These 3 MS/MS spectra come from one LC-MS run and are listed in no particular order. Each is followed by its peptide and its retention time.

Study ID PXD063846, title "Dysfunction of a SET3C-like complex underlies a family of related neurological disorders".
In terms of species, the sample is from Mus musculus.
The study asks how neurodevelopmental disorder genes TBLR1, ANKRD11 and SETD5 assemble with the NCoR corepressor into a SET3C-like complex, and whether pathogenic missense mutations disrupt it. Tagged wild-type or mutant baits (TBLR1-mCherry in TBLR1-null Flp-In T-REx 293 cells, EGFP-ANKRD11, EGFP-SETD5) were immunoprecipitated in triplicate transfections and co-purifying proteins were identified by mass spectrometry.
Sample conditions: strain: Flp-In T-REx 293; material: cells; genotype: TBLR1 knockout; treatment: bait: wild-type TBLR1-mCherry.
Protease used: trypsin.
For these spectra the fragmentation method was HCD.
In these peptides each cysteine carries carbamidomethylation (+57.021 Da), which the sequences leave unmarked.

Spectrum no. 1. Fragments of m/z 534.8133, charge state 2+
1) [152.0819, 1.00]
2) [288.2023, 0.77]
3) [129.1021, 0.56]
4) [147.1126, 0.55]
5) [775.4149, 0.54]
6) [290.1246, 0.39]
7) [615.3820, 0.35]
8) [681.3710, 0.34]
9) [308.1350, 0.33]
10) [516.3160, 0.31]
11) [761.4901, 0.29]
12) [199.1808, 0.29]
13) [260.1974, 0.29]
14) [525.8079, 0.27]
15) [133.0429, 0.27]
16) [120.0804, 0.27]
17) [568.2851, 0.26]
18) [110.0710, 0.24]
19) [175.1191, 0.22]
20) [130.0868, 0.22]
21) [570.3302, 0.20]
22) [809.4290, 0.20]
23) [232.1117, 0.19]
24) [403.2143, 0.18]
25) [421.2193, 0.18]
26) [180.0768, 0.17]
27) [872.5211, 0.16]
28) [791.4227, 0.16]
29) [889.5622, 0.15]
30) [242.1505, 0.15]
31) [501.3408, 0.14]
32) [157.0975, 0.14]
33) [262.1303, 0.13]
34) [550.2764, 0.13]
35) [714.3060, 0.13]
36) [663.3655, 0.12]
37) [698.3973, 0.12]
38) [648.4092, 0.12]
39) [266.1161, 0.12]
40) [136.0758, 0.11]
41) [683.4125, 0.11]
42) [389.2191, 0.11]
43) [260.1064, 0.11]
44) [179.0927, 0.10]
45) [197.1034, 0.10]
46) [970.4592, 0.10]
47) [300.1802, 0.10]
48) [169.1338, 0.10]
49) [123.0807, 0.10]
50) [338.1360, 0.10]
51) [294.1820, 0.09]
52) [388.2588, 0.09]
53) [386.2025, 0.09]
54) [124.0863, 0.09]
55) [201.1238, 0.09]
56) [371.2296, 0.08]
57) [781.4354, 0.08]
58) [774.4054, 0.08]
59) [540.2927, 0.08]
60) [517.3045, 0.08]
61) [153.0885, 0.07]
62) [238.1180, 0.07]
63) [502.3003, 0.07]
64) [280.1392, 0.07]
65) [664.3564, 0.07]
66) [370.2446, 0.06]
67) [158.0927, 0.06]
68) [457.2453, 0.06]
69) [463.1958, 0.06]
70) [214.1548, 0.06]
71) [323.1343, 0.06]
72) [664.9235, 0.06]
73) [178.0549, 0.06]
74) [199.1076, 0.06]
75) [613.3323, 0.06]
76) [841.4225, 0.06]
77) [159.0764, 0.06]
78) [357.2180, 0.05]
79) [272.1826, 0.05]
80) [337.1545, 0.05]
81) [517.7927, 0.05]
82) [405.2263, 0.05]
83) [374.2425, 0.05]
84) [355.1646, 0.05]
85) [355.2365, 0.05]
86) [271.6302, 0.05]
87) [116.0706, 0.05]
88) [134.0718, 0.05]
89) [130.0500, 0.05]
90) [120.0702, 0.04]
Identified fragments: 110.0710 = H immonium; 120.0804 = F immonium; 129.1021 = y1-H2O; 130.0868 = y1-NH3; 147.1126 = y1; 152.0819 = a1; 180.0768 = b1; 214.1548 = QL-CO internal; 242.1505 = QL internal; 260.1974 = y2; 280.1392 = a2; 290.1246 = b2-H2O; 308.1350 = b2; 355.2365 = LQL internal; 370.2446 = y3-H2O; 371.2296 = y3-NH3; 374.2425 = LFL internal; 388.2588 = y3; 389.2191 = QLF internal; 403.2143 = b3-H2O; 421.2193 = b3; 501.3408 = y4; 502.3003 = QLFL internal; 525.8079 = parent-H2O^2; 540.2927 = a4; 550.2764 = b4-H2O; 568.2851 = b4; 648.4092 = y5; 663.3655 = b5-H2O; 681.3710 = b5; 761.4901 = y6; 781.4354 = a6; 791.4227 = b6-H2O; 809.4290 = b6; 872.5211 = y7-NH3; 889.5622 = y7
Top candidate: (+42.01)-HQLFLQLK (prob. 0.90)
RT (min): 87.5

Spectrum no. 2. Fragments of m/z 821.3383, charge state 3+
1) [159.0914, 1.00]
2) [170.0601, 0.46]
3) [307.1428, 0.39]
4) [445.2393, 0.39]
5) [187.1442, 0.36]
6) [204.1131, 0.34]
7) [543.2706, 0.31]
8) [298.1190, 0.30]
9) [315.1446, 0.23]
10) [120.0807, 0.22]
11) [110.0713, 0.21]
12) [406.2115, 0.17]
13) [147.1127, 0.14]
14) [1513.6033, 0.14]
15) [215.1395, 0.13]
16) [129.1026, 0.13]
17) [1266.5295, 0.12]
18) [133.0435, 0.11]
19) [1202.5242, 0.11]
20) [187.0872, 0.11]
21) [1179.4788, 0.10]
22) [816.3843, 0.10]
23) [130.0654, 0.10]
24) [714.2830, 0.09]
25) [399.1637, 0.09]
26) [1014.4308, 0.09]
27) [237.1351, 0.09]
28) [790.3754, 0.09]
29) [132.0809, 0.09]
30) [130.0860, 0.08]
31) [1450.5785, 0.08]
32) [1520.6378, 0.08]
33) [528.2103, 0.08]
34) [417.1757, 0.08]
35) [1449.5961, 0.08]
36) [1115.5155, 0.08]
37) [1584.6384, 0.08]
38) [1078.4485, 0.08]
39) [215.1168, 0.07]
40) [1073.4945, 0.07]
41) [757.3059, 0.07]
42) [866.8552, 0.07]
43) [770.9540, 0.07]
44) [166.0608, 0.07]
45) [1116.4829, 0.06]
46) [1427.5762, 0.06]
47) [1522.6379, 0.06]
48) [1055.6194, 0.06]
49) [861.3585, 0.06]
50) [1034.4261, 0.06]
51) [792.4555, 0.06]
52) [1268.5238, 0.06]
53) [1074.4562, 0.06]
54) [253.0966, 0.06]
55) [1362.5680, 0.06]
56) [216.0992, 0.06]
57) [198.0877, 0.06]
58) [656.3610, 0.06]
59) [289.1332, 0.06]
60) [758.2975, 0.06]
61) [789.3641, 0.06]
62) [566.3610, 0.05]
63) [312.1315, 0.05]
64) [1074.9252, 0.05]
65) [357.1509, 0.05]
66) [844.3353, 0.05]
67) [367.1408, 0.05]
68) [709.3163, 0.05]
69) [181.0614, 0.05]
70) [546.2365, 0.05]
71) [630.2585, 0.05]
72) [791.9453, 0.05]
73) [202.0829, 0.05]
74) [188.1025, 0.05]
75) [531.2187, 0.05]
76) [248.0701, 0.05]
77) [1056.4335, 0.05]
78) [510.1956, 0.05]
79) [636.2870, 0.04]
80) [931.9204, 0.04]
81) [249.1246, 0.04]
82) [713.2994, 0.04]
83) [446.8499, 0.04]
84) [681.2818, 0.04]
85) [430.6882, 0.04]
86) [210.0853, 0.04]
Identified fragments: 110.0713 = H immonium; 120.0807 = F immonium; 129.1026 = y1-H2O; 130.0860 = y1-NH3; 133.0435 = C(cam) immonium; 147.1127 = y1; 159.0914 = W immonium; 188.1025 = QS-CO internal; 198.0877 = QS-H2O internal; 202.0829 = SN internal; 216.0992 = QS internal; 237.1351 = HV internal; 248.0701 = SC internal; 249.1246 = TF internal; 289.1332 = y2-H2O; 298.1190 = b2-NH3; 307.1428 = y2; 315.1446 = b2; 406.2115 = y3; 417.1757 = SNNT internal; 531.2187 = y8-NH3^2; 543.2706 = y4; 630.2585 = b5; 656.3610 = y5; 713.2994 = b6-H2O; 714.2830 = b6-NH3; 757.3059 = y12^2; 816.3843 = y6; 861.3585 = b7-NH3; 1078.4485 = y8; 1202.5242 = y10-CH4SO; 1266.5295 = y10; 1362.5680 = y11-CH4SO; 1449.5961 = y12-CH4SO; 1513.6033 = y12; 1520.6378 = y13-CH4SO; 1584.6384 = y13
Top candidate: WQSNNTFASCSTDM(+15.99)CIHVCK (prob. 0.99)
RT (min): 71.0

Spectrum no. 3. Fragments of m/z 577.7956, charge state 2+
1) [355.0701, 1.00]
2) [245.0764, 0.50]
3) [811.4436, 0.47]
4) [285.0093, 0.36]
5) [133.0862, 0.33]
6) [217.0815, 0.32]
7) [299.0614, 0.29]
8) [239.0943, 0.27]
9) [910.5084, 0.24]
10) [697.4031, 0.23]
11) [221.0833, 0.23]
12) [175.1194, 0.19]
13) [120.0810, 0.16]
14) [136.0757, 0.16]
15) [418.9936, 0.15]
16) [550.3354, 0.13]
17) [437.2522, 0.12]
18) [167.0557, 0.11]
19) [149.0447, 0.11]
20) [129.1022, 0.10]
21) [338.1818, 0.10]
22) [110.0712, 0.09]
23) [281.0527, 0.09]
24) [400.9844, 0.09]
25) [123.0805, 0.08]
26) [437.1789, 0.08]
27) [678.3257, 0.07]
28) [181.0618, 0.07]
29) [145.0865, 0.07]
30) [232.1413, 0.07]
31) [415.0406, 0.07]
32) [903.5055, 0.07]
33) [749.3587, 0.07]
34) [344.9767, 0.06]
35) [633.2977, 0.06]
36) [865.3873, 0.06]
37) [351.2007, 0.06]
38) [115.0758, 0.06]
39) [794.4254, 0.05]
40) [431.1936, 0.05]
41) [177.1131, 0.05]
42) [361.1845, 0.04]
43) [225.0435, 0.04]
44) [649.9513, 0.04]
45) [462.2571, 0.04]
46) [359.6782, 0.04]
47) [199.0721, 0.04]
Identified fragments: 120.0810 = F immonium; 136.0757 = Y immonium; 175.1194 = y1; 217.0815 = a2; 245.0764 = b2; 338.1818 = y2; 361.1845 = VNF internal; 437.2522 = y3; 550.3354 = y4; 697.4031 = y5; 794.4254 = y6-NH3; 811.4436 = y6; 910.5084 = y7
Top candidate: DEVNFLVYR (prob. 0.99)
RT (min): 98.1